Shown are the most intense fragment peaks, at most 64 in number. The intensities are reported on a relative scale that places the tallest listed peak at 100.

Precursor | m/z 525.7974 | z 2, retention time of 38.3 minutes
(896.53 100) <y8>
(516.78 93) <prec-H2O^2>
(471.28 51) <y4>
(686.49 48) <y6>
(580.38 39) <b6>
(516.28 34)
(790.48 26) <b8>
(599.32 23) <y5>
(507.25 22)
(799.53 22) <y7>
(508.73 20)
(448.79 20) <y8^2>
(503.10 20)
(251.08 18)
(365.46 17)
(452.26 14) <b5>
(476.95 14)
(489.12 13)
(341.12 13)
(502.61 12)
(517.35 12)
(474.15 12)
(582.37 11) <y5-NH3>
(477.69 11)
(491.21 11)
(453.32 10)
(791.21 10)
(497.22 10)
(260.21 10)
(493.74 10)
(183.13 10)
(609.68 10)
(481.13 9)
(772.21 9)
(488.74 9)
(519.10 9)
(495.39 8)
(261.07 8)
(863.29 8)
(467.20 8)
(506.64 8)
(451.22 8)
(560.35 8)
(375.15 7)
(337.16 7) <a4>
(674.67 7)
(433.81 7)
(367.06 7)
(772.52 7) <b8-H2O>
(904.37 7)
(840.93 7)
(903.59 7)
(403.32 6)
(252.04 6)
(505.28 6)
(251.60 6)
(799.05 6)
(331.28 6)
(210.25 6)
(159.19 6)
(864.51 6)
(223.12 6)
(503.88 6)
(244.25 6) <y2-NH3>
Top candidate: GPPLSQPLNK
ID confidence: 99%
Mods: none; Formula: C47H79N13O14; Calculated monoisotopic mass: 1049.5869 Da; Mass error: -6.4 ppm; Share of listed intensity explained: 48%; Cleavages seen: 6 of 9; Protein's organism: Prymnesium parvum; Stretches of unproven order: G1-P2, P7-L8, N9-K10

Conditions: Sample species: Prymnesium parvum. Experimental condition: strain: 12B1; material: lyophilized cell pellet; extract: tryptic peptides (urea/SDS lysate). Protein digestion was performed with trypsin. Acquisition: CID on Orbitrap Fusion. Fragment masses are of low resolution, good to about 0.5 m/z.